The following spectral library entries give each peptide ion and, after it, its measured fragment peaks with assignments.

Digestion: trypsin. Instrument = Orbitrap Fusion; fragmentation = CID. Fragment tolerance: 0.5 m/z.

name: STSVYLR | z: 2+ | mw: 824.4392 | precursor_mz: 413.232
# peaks
143.1 (0.03)
161.1 (0.06) (a2)
171.2 (0.03) (b2-H2O)
175.1 (0.02) (y1)
185.2 (0.01)
189.0 (0.20) (b2)
190.1 (0.01)
258.1 (0.05) (b3-H2O)
276.1 (0.02)
288.3 (0.03) (y2)
310.3 (0.09) (y5-H2O 2+)
319.3 (0.05) (y5 2+)
347.3 (0.01)
357.2 (0.08) (b4-H2O)
358.2 (0.01) (b4-H2O M+1)
364.9 (0.01)
369.7 (0.02)
375.2 (0.05) (b4)
382.4 (0.10)
387.2 (0.02)
391.6 (0.01)
395.4 (0.96)
403.6 (0.02)
404.3 (1.00) (prec-H2O 2+)
405.2 (0.05)
451.3 (0.20) (y3)
452.2 (0.05) (y3 M+1)
511.5 (0.02)
538.2 (0.01) (b5)
550.3 (0.08) (y4)
551.3 (0.03) (y4 M+1)
619.4 (0.03) (y5-H2O)
620.4 (0.01)
637.4 (0.63) (y5)
638.4 (0.22) (y5 M+1)
639.4 (0.04)
640.3 (0.03)
Confidence: 0.99

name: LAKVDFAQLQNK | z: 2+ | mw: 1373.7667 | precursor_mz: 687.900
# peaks
394.4 (0.14)
412.3 (0.48) (b4)
413.4 (0.12) (b4 M+1)
417.4 (0.10)
470.2 (0.11)
502.3 (0.32) (y4)
514.1 (0.18)
522.7 (0.10)
527.4 (0.31) (b5)
528.2 (0.16)
547.9 (0.10)
549.4 (0.27)
562.6 (0.17)
563.5 (0.18)
573.6 (0.24)
574.6 (0.13)
578.2 (0.09)
587.3 (0.10)
588.6 (0.10)
595.8 (0.73) (y10 2+)
596.5 (0.53)
613.4 (0.12) (y5-NH3)
630.5 (0.26) (y5)
631.5 (0.33) (y11 2+)
636.2 (0.24)
643.4 (0.10)
644.4 (0.14)
649.7 (0.12)
652.8 (0.09)
655.7 (0.36)
656.9 (0.15)
657.8 (0.15)
660.9 (0.29)
665.8 (0.13)
666.8 (0.47)
667.7 (0.15)
669.5 (0.18)
670.5 (0.37)
671.4 (0.11)
674.4 (0.19) (b6)
675.5 (0.16)
678.7 (0.46) (prec-H2O 2+)
679.5 (0.20)
701.3 (0.38) (y6)
702.3 (0.16) (y6 M+1)
818.1 (0.10)
826.4 (0.65)
827.3 (0.30)
845.5 (0.11)
848.6 (0.46) (y7)
849.5 (0.21) (y7 M+1)
850.5 (0.16)
873.5 (0.23) (b8)
963.5 (1.00) (y8)
964.5 (0.50) (y8 M+1)
986.6 (0.12) (b9)
987.6 (0.11)
1011.4 (0.10)
1012.5 (0.11)
1045.6 (0.09) (y9-NH3)
1062.6 (0.87) (y9)
1063.6 (0.34) (y9 M+1)
1114.6 (0.16) (b10)
1115.8 (0.10)
Confidence: 0.99

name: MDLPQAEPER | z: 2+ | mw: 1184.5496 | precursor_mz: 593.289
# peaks
247.1 (0.10) (b2)
267.0 (0.11)
355.0 (1.00)
356.0 (0.29)
360.1 (0.08) (b3)
371.1 (0.09)
401.3 (0.32) (y3)
413.7 (0.34) (y7 2+)
429.2 (0.08) (a4)
453.5 (0.06)
470.4 (0.32) (y8 2+)
480.0 (0.09)
500.5 (0.09)
506.1 (0.08)
514.5 (0.09)
515.6 (0.08)
530.3 (0.17) (y4)
536.5 (0.17)
539.0 (0.09)
541.1 (0.07)
544.4 (0.08)
546.1 (0.07)
550.9 (0.10)
551.9 (0.08)
554.1 (0.11)
557.8 (0.07)
559.1 (0.12)
560.5 (0.06)
563.1 (0.10)
564.2 (0.07)
566.6 (0.13)
567.9 (0.10)
570.3 (0.06)
571.3 (0.14)
572.6 (0.33)
573.5 (0.17)
575.5 (0.34)
576.4 (0.20)
577.4 (0.12)
578.6 (0.09)
581.1 (0.14)
582.0 (0.16)
583.4 (0.12)
584.4 (0.54) (prec-H2O 2+)
585.3 (0.17)
601.4 (0.07) (y5)
632.9 (0.09)
651.8 (0.08)
691.0 (0.09)
697.8 (0.15)
744.0 (0.10)
747.2 (0.06)
753.8 (0.09)
756.2 (0.07)
758.7 (0.09)
785.4 (0.18) (b7)
786.7 (0.06)
797.0 (0.16)
803.4 (0.08)
804.3 (0.12)
805.6 (0.07)
816.6 (0.10)
826.3 (0.48) (y7)
827.4 (0.15) (y7 M+1)
Confidence: 0.95